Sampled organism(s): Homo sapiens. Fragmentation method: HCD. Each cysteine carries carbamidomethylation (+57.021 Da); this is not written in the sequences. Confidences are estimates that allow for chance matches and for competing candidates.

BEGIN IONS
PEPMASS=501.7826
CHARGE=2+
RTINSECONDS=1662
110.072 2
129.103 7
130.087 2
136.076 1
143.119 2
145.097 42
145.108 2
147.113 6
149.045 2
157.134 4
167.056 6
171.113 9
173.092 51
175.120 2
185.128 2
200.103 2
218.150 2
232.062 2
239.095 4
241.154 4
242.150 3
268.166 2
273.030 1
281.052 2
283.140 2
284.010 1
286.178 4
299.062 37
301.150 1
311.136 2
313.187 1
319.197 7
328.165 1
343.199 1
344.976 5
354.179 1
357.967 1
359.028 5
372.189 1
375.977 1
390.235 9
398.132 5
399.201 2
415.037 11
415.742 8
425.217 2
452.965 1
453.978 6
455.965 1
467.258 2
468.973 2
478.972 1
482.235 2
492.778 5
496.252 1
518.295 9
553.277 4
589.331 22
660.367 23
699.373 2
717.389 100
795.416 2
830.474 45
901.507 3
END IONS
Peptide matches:
* TALGAAQATAK, 0.99
Modified residues: none | Theoretical neutral mass: 1001.5506 Da | Precursor mass error: +0.1 ppm | Share of listed intensity explained: 76% | Protein match: Prefoldin subunit 5 (PFDN5, Q99471) | Residues: 143-153 | Residues the ladder does not order: none
Labelled peaks: 129.103: y1-H2O | 130.087: y1-NH3 | 143.119: int. LG-CO | 145.097: a2 | 147.113: y1 | 157.134: int. AL-CO | 171.113: int. LG | 173.092: b2 | 185.128: int. AL | 200.103: int. AQ | 218.150: y2 | 242.150: int. ALG | 268.166: b3-H2O | 283.140: int. QAT-H2O | 286.178: b3 | 301.150: int. QAT | 313.187: int. ALGA | 319.197: y3 | 343.199: b4 | 372.189: int. AQAT | 390.235: y4 | 415.742: y9++ | 467.258: b6-H2O | 492.778: precursor-H2O++ | 518.295: y5 | 589.331: y6 | 660.367: y7 | 699.373: y8-H2O | 717.389: y8 | 830.474: y9 | 901.507: y10